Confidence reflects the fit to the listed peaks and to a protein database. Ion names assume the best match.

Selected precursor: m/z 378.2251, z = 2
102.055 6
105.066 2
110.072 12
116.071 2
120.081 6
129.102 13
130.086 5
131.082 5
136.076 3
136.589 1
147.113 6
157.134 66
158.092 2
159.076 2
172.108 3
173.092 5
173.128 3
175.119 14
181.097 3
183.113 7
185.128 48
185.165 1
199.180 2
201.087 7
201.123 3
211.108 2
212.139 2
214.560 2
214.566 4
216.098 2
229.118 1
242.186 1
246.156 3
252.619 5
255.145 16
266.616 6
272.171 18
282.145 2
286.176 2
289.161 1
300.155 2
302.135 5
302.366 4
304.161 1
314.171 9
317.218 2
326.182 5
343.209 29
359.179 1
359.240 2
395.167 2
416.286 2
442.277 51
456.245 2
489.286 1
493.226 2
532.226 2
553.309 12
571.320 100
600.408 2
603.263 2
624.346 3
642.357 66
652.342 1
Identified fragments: 175.12 y1, 272.17 y2, 343.21 y3, 442.28 y4, 571.32 y5, 642.36 y6, 185.13 b2, 314.17 b3, 158.09 y1-NH3, 255.15 y2-NH3, 326.18 y3-NH3, 553.31 y5-H2O, 624.35 y6-H2O, 157.13 a2, 286.18 a3, 173.09 int(AE-CO), 201.09 int(AE), 201.12 int(EV-CO), 211.11 int(EV-H2O), 229.12 int(EV), 282.15 int(AEV-H2O), 300.16 int(AEV), 102.06 E immonium
Top candidate: LAEVAPR (confidence 99%)
PTMs: none | Elemental formula: C33H58N10O10 | Calculated mass: 754.4337 Da | Mass error: +2.5 ppm | Intensity explained: 78% | Backbone bonds with an ion: 6 of 6 | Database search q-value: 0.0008 | Observed mass: 754.436 Da

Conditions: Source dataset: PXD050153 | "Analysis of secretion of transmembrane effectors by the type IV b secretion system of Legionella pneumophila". Taxon: Legionella pneumophila. Sucrose gradient membrane fractionation into 12 fractions, optional 8 M urea extraction, SDS-PAGE, in-gel trypsin/chymotrypsin digestion; Easy-nLC 1200 reversed phase 57 or 87 min gradient, Q Exactive HF data-dependent HCD. Cleavage enzyme: trypsin. Fragmented using HCD.